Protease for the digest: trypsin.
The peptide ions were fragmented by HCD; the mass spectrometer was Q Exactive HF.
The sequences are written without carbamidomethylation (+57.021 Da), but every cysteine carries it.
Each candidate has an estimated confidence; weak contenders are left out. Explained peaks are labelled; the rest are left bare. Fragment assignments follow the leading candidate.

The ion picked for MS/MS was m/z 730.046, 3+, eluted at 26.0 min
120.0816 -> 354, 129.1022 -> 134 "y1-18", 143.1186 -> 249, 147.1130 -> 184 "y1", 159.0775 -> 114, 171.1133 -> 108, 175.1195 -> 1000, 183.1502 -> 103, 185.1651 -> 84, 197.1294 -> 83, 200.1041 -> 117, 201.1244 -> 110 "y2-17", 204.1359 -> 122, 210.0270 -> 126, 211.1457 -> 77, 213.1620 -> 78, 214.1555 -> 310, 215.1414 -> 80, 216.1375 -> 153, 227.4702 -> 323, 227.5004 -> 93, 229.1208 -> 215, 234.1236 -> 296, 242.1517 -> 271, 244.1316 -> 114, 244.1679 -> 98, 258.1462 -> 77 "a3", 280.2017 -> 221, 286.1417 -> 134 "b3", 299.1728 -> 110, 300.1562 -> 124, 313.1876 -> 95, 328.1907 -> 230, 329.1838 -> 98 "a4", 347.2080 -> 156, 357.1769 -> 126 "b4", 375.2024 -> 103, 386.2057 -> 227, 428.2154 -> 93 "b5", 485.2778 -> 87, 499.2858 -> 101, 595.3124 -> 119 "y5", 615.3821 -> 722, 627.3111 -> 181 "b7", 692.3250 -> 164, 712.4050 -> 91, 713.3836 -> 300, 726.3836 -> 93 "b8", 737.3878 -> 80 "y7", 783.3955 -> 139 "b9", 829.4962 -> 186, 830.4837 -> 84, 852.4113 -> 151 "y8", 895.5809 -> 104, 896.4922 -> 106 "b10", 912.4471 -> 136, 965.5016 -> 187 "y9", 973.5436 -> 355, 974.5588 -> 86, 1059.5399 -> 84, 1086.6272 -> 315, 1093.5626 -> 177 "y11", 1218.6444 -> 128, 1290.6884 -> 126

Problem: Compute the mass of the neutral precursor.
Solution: Neutral mass: 2187.116 Da; formula: (m/z − 1.00728) × 3.

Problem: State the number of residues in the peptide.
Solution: 23 residues.

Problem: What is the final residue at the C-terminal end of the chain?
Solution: Lysine, K.

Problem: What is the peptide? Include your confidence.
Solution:
  N(+0.98)GIAAQAVGIAQGALDAAVDYAK (98%)

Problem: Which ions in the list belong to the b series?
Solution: b3, b4, b5, b7, b8, b9 and b10.

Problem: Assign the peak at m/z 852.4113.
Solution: Ion y8 is the peak at m/z 852.4113: the last 8 residues (DAAVDYAK), charge 1+.

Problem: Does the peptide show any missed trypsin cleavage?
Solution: No.

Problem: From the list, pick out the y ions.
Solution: y1, y5, y7, y8, y9 and y11.